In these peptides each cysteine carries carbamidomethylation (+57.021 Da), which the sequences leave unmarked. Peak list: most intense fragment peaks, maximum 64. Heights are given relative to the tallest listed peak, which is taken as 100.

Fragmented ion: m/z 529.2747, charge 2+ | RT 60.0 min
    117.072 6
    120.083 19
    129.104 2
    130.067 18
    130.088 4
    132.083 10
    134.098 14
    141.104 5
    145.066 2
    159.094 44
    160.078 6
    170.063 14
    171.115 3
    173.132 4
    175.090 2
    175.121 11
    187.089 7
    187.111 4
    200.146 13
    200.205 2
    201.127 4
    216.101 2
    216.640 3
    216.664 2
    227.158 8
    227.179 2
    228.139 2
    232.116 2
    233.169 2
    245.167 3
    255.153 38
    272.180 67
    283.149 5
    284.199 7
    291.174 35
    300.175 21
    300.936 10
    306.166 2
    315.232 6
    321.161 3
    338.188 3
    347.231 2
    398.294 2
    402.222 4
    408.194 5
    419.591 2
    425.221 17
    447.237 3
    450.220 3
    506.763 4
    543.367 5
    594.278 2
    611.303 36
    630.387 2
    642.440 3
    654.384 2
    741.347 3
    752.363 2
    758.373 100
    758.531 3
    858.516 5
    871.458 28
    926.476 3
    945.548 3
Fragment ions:
120.083	imm(F)
159.094	imm(W)
175.121	y1
272.180	a2
300.175	b2
321.161	y2-NH3
338.188	y2
408.194	y3-NH3
425.221	y3
594.278	y4-NH3
611.303	y4
741.347	y5-NH3
758.373	y5
871.458	y6
Putative peptide: WLFWSYR - 99%
PTMs: none
Formula: C55H68N12O10
Monoisotopic mass: 1056.5181 Da
Error: +15.8 ppm
Explained intensity: 55%
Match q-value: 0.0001
Measured neutral mass: 1056.535 Da
Order not fixed by the main ion series: none

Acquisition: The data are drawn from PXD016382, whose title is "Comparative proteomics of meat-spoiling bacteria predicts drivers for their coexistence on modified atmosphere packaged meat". Recorded for this sample: material: bacterial cells; medium: meat simulation medium; time: exponential growth phase. The proteins had been digested by trypsin. Instrument = Q Exactive HF-X; fragmentation = HCD.